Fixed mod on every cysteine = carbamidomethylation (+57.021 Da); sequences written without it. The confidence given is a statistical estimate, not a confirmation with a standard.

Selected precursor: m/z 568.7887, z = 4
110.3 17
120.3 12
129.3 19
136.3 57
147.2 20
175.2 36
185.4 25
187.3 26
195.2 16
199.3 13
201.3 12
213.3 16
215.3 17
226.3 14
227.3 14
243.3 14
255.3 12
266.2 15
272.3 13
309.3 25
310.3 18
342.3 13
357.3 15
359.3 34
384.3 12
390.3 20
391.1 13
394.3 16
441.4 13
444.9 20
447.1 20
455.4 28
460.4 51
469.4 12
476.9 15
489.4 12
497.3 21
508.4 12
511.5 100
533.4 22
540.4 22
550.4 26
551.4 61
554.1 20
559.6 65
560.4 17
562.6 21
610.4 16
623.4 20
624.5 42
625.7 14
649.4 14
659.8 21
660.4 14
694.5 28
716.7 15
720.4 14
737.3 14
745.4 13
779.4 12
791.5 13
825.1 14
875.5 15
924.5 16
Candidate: VRQEEHIELIASENYTSPR as its M+1 isotope - 90%
Formula: C97H155N29O34
Calculated monoisotopic mass: 2270.1291 Da
Matched intensity: 35%
Backbone bonds with an ion: 10 of 18
Residues whose order the peaks leave open: V1-Q3, E4-H6, I7-E8, A11-E13
Peaks accounted for: {"175.2": "y1", "272.3": "y2", "359.3": "y3", "460.4": "y4", "623.4": "y5", "737.3": "y6", "384.3": "b3", "779.4": "b6", "390.3": "b6 2+", "511.5": "b8 2+", "624.5": "b10 2+", "825.1": "b14 2+", "342.3": "y3-NH3", "720.4": "y6-NH3", "875.5": "b7-NH3", "110.3": "immonium H", "136.3": "immonium Y"}

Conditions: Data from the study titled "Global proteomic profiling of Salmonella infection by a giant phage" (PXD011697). The sample comes from Salmonella phage SPN3US. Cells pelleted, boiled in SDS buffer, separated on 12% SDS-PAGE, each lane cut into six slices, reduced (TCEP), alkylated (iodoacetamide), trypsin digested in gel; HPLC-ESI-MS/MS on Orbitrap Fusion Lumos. Sample conditions: material: cells; medium: M9CA medium with glucose. The enzyme used for digestion was trypsin. What were the spectra measured on? Orbitrap Fusion Lumos. The fragment scans are low resolution (about ±0.5 m/z).